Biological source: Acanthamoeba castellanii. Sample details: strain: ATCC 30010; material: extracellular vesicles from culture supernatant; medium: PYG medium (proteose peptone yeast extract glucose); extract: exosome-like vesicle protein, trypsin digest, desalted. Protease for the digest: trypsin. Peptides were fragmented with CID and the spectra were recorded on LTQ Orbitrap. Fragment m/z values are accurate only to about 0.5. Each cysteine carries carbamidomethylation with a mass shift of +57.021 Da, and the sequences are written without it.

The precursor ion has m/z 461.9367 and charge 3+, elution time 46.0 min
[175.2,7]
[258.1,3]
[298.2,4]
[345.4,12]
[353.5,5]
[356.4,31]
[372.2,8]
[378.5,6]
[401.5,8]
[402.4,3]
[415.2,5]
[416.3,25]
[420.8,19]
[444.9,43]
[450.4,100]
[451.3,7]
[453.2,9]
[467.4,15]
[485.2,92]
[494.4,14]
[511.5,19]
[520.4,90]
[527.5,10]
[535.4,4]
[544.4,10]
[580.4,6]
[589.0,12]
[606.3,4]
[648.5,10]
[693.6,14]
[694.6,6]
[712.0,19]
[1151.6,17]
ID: ATAAGIIIEQAAVR (confidence 0.99)
Mods: none | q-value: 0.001 | Species: Acanthamoeba castellanii | Precursor neutral mass: 1382.788 Da | Cleavage: one end was not made by the enzyme | Order taken from the database: A1-T2, A12-V13
Labelled peaks: y1 at 175.2; b4-NH3 at 298.2; y3 at 345.4; b8++ at 356.4; b5 at 372.2; y4 at 416.3; b9++ at 420.8; y8++ at 450.4; b6-H2O at 467.4; b6 or b10++ at 485.2; b11-H2O++ at 511.5; b11++ at 520.4; y10++ at 535.4; y5 at 544.4; b7-H2O at 580.4; y12++ at 606.3